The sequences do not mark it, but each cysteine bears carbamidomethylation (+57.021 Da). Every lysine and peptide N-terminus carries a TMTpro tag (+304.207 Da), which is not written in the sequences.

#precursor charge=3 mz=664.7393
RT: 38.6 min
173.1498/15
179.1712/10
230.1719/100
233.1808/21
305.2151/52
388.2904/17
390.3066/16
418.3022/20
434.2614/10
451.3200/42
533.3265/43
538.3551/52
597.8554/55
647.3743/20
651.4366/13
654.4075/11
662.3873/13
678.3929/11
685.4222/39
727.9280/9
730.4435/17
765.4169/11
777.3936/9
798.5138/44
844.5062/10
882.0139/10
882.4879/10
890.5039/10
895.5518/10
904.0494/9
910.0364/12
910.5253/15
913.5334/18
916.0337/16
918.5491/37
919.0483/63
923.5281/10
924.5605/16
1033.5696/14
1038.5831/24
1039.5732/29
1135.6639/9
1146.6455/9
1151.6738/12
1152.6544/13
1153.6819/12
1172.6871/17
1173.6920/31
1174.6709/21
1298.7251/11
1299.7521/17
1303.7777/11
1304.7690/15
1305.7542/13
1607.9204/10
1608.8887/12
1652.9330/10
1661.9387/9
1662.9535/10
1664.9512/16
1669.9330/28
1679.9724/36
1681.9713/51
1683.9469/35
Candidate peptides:
1) LDNKDLFSK: 0.99
Modified residues: only the fixed ones | Backbone bonds with an ion: 8 of 8 | Source protein: Copine-6 (Cpne6, Q9Z140) | Protein's organism: Mus musculus | Precursor neutral mass: 1991.196 Da | Order not shown by the fragments: none
Marked peaks:
173.1498/15 <?>
179.1712/10 <?>
230.1719/100 <?>
233.1808/21 <?>
305.2151/52 <whole tag>
388.2904/17 <?>
390.3066/16 <a1>
418.3022/20 <b1>
434.2614/10 <?>
451.3200/42 <y1>
533.3265/43 <b2>
538.3551/52 <y2>
597.8554/55 <b5(2+)>
647.3743/20 <b3>
651.4366/13 <?>
654.4075/11 <?>
662.3873/13 <?>
678.3929/11 <?>
685.4222/39 <y3>
727.9280/9 <b7(2+)>
730.4435/17 <y7(2+)>
765.4169/11 <?>
777.3936/9 <?>
798.5138/44 <y4>
844.5062/10 <?>
882.0139/10 <?>
882.4879/10 <?>
890.5039/10 <?>
895.5518/10 <?>
904.0494/9 <?>
910.0364/12 <?>
910.5253/15 <?>
913.5334/18 <y5>
916.0337/16 <?>
918.5491/37 <?>
919.0483/63 <?>
923.5281/10 <?>
924.5605/16 <?>
1033.5696/14 <?>
1038.5831/24 <?>
1039.5732/29 <?>
1135.6639/9 <?>
1146.6455/9 <?>
1151.6738/12 <?>
1152.6544/13 <?>
1153.6819/12 <?>
1172.6871/17 <?>
1173.6920/31 <?>
1174.6709/21 <?>
1298.7251/11 <?>
1299.7521/17 <?>
1303.7777/11 <?>
1304.7690/15 <?>
1305.7542/13 <?>
1607.9204/10 <?>
1608.8887/12 <?>
1652.9330/10 <?>
1661.9387/9 <?>
1662.9535/10 <?>
1664.9512/16 <?>
1669.9330/28 <?>
1679.9724/36 <?>
1681.9713/51 <?>
1683.9469/35 <?>

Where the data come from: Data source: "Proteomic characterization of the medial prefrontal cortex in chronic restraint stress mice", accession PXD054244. The sample derives from Mus musculus. Conditions of this sample: material: medial prefrontal cortex. Digestion: trypsin. MS/MS acquired on Orbitrap Fusion Lumos.